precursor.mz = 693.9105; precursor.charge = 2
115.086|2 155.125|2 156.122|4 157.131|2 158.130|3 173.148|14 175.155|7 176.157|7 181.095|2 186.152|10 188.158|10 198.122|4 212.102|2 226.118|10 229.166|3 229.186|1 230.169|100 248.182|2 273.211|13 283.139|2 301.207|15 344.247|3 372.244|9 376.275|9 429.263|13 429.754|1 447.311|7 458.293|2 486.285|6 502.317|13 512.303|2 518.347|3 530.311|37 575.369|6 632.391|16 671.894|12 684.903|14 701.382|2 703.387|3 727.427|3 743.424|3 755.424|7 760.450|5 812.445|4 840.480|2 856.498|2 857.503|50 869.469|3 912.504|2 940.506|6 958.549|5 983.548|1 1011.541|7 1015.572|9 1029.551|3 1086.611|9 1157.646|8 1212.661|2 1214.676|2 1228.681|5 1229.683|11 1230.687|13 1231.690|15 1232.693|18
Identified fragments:
376.275	y1 +K(tmt)
447.311	y2 +A
518.347	y3 +A
575.369	y4 +G
632.391	y5 +G
760.450	y6 +Q
857.503	y7 +P
958.549	y8 +T
1015.572	y9 +G
1086.611	y10 +A
301.207	b1 +(tmt)-A
372.244	b2 +A
429.263	b3 +G
530.311	b4 +T
755.424	b6 +PQ
812.445	b7 +G
869.469	b8 +G
940.506	b9 +A
1011.541	b10 +A
743.424	y6-NH3
840.480	y7-NH3
512.303	b4-H2O
273.211	a1
344.247	a2
502.317	a4
727.427	a6
912.504	a9
983.548	a10
684.903	precursor-H2O++
198.122	internal PQ-CO
226.118	internal PQ
283.139	internal PQG
230.169	tag ion
Top hit: (tmt)-AAGTPQGGAAK(tmt), probability 0.99
Modified residues: a TMT 6/10/11-plex tag on the N-terminus and a TMT 6/10/11-plex tag on K11; Chemical formula: C54[13C]8H105N15[15N]2O18; Calculated monoisotopic mass: 1385.8033 Da; Mass error: +2.3 ppm; Explained intensity: 69%; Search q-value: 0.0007; Source protein: High light-induced nuclease (HaLaN_02746, A0A699YJ00); Residues: 279-289; Measured neutral mass: 1385.806 Da; Order not fixed by the main ion series: none

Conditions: The study profiles the proteins of extracellular vesicles isolated from the culture medium of the microalga Haematococcus pluvialis at three growth stages (green vegetative motile, green nonmotile, red nonmotile cyst), grown under high light and sodium acetate stress. Two biological replicates per stage were TMT-labelled, pooled, and fractionated by HPLC before LC-MS/MS. Protein cleavage by trypsin.